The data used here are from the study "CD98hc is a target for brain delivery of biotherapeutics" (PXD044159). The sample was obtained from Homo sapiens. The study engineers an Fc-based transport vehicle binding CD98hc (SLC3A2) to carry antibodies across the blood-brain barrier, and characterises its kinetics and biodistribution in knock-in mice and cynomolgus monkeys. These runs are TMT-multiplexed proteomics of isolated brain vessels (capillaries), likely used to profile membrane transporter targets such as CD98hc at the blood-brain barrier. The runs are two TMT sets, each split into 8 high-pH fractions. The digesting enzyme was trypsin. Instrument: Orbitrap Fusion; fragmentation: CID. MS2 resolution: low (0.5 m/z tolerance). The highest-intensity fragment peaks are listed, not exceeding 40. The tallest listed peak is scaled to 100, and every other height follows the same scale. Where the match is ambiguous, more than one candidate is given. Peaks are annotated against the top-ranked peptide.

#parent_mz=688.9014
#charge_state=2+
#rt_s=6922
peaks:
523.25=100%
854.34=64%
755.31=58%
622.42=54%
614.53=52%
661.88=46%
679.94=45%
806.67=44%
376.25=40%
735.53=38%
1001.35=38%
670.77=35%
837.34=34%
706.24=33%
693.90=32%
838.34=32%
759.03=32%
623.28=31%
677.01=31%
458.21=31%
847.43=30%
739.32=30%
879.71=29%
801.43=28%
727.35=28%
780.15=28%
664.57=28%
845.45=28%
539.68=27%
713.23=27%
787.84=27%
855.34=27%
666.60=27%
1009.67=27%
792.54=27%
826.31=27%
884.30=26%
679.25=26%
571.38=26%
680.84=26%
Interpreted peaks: y2 523.25; b8 854.34; b7 755.31; y3 622.42; p-H2O 2+ 679.94; y5 806.67; y1 376.25; y4 735.53; b9 1001.35; b4 458.21; a7 727.35; b8 isotope 855.34; b5 571.38
Leading candidate: VDDQIAIVFK(+229.16)
Match confidence: high
Error: -2.3 ppm
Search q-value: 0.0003
Protein's organism: Homo sapiens
Order taken from the database: V1-Q4